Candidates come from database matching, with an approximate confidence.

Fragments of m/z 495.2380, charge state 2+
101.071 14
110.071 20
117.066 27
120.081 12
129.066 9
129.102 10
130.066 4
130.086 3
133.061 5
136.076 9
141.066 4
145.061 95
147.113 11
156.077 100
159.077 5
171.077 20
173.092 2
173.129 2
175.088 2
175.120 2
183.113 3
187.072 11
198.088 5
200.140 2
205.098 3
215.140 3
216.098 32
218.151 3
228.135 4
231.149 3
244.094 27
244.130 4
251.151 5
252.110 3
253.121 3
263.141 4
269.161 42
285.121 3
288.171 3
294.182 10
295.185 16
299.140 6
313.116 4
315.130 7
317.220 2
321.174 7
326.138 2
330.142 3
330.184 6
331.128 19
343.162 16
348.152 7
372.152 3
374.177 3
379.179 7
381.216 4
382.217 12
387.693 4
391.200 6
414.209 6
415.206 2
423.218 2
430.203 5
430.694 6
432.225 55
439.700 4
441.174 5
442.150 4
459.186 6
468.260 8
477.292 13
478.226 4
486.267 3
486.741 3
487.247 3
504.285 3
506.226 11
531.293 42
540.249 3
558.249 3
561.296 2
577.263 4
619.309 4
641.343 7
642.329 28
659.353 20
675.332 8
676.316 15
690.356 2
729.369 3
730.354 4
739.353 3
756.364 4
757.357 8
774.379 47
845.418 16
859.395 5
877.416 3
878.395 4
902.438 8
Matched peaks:
y1 +H: 156.077
y2 +L: 269.161
y3 +Y: 432.225
y4 +V: 531.293
y5 +Q: 659.353
y6 +D: 774.379
y6++: 387.693
y7 +A: 845.418
y8 +G: 902.438
b2 +SG: 145.061
b3 +A: 216.098
b4 +D: 331.128
b5 +Q: 459.186
b6 +V: 558.249
y2-H2O: 251.151
y5-NH3: 642.329
y6-H2O: 756.364
y6-NH3: 757.357
y6-NH3++: 379.179
y7-H2O++: 414.209
b3-H2O: 198.088
b4-H2O: 313.116
b5-H2O: 441.174
a2: 117.066
int(GA): 129.066
int(AD-CO): 159.077
int(AD): 187.072
int(QV-CO): 200.140
int(QV): 228.135
int(DQ): 244.094
int(VY): 263.141
int(ADQ): 315.130
int(DQV): 343.162
int(GADQ): 372.152
int(QVY): 391.200
int(QVYL): 504.285
int(DQVY): 506.226
Q immonium: 101.071
H immonium: 110.071
Y immonium: 136.076
Best candidate: SGADQVYLH (99%)
Mods: none; Chemical formula: C43H64N12O15; Precursor mass error: +0.0 ppm; Cleavages seen: 8 of 8; Cleavage: one end was not made by the enzyme; Residues whose order the peaks leave open: none

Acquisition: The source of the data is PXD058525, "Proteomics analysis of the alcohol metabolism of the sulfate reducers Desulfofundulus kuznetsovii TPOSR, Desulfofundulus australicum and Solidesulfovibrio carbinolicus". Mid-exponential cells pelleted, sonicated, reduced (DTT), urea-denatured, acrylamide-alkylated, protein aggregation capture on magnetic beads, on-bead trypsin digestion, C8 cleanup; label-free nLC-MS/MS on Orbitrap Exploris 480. Conditions of this sample: organism: Desulfofundulus kuznetsovii; strain: TPOSR; material: cells; genotype: wild type; treatment: electron donor: butanol; dose: 5 mM; medium: sulfate basal medium with cobalt and vitamin B12; time: mid-exponential phase; setting: 55 °C. Proteolysis was carried out with trypsin. MS2 spectra: HCD, acquired on Orbitrap Exploris 480.